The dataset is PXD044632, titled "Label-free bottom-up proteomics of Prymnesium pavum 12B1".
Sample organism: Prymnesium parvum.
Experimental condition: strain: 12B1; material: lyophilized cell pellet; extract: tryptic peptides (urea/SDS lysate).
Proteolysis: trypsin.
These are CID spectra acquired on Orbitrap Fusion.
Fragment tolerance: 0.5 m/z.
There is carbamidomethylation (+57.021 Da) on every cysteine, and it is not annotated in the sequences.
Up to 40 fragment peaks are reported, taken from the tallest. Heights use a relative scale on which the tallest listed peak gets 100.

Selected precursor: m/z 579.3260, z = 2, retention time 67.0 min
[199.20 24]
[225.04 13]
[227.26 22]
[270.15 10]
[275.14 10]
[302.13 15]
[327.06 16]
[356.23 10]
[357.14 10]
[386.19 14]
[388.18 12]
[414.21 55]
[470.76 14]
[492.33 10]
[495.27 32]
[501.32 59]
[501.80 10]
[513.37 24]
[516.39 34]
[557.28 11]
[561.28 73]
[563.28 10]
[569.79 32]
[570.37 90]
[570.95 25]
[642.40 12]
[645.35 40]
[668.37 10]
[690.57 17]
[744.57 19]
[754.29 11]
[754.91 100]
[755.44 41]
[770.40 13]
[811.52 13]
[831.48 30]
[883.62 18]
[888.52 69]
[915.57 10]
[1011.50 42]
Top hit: GVLGSVEQLQK
Probability correct: 99%
Formula: C50H88N14O17
Precursor mass error: -6.7 ppm
Bond coverage: 9 of 10
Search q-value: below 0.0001
Protein: WD repeat-containing protein 92 (AB1Y20_009939, A0AB34K6U4)
Protein's organism: Prymnesium parvum
Stretches of unproven order: G1-V2
Fragment ions: y2 (275.14) | y3 (388.18) | y4 (516.39) | y5 (645.35) | y6 (744.57) | y7 (831.48) | y8 (888.52) | y9^2+ (501.32) | b3 (270.15) | b5 (414.21) | b6 (513.37) | b7 (642.40) | b8 (770.40) | b9 (883.62) | b10 (1011.50) | y9-H2O^2+ (492.33) | b6-H2O (495.27) | p-H2O^2+ (570.37)